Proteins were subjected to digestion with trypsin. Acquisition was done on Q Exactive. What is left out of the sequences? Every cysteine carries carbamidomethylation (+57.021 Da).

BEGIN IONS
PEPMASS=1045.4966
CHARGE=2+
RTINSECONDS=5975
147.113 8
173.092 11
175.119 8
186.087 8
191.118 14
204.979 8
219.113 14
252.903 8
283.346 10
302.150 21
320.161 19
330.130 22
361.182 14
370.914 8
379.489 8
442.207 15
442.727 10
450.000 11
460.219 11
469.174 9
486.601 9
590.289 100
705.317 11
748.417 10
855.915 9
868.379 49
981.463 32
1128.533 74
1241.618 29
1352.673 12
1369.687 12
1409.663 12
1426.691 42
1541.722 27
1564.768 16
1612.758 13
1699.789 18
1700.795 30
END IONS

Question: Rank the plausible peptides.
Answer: FATASADGQIFIYDGATGER
Assignment confidence: high, 99%

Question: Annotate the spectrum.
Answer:
  173.092 AT internal
  175.119 y1
  186.087 GQ internal
  191.118 a2
  219.113 b2
  302.150 b3-H2O
  320.161 b3
  361.182 y3
  460.219 b5-H2O
  590.289 y6
  705.317 y7
  868.379 y8
  981.463 y9
  1128.533 y10
  1241.618 y11
  1409.663 y13-NH3
  1426.691 y13
  1541.722 y14
  1612.758 y15
  1699.789 y16
  1700.795 y16 isotope

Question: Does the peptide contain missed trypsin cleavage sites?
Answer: Zero.

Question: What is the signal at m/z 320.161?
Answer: The ion at m/z 320.161 is b3, corresponding to the first 3 residues (FAT), charge 1+.